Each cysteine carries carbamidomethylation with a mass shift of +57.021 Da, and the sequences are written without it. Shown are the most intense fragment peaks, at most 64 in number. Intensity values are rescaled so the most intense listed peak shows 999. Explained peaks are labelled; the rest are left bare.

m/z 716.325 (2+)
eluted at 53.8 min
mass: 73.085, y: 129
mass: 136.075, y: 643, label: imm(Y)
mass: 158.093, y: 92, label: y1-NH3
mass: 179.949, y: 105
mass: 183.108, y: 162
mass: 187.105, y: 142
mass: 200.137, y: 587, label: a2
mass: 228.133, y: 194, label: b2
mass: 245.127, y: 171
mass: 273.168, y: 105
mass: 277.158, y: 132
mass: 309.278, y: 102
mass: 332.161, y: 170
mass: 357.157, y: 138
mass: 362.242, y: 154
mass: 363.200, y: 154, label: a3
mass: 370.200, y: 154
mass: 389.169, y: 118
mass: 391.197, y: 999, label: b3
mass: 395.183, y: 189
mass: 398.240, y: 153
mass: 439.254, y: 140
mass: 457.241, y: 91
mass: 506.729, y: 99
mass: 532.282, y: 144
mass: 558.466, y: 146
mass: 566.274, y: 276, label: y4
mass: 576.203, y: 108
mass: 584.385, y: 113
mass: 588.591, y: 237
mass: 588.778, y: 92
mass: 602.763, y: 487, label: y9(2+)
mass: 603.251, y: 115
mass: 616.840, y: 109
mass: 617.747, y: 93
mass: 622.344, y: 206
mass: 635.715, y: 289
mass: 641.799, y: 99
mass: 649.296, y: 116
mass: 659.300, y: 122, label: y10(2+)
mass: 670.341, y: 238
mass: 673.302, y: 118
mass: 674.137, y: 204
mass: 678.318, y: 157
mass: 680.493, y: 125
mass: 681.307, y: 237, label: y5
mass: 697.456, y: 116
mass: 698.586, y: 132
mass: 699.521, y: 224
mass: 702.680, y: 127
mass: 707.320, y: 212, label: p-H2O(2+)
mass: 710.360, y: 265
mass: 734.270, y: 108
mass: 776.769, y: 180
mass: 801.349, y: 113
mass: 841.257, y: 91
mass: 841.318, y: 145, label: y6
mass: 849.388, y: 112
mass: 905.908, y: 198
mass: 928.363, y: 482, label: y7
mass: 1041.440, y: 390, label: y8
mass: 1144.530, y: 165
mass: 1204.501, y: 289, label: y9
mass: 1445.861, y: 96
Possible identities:
#1 NLYLSCDPYMR (prob. 99%)
Modifications: only the fixed ones
Monoisotopic mass: 1430.6323 Da
Explained intensity: 43%
Bond coverage: 7 of 10
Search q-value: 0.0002

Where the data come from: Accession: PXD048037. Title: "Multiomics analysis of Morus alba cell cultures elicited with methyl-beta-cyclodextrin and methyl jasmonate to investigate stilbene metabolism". The sample is from Morus alba. Conditions of this sample: material: suspension culture cells; extract: total protein, phenol extraction, tryptic digest. For digestion, trypsin was used. The instrument was 6550 iFunnel Q-TOF LC/MS, and the fragmentation method was CID.